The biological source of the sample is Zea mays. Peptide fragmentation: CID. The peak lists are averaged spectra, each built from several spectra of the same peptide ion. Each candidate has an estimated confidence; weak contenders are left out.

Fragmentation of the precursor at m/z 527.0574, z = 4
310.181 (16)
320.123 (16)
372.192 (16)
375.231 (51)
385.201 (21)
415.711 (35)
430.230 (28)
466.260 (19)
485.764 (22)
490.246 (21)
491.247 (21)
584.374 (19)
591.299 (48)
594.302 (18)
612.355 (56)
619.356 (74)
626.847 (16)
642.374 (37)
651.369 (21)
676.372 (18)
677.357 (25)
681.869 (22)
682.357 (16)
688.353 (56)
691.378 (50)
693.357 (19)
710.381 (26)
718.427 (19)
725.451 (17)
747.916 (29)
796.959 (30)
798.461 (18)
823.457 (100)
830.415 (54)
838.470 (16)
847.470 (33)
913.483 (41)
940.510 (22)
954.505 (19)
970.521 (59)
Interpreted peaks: 375.231 [y3 +LSR], 591.299 [y5 +TD], 688.353 [y6 +P], 970.521 [y9 +PGK], 485.764 [y9++], 626.847 [y12++ +GPK], 940.510 [y18++], 725.451 [b7], 681.869 [y13-H2O++], 682.357 [y13-NH3++]
Rank 1: KPSITVVQGPKPGKPTDLSR (confidence 90%)
PTMs: none; Calculated mass: 2104.2004 Da; Matched intensity: 26%; Order not fixed by the main ion series: K1-P2, S3-V7, G9-K11, P12-K14, T16-D17, L18-R20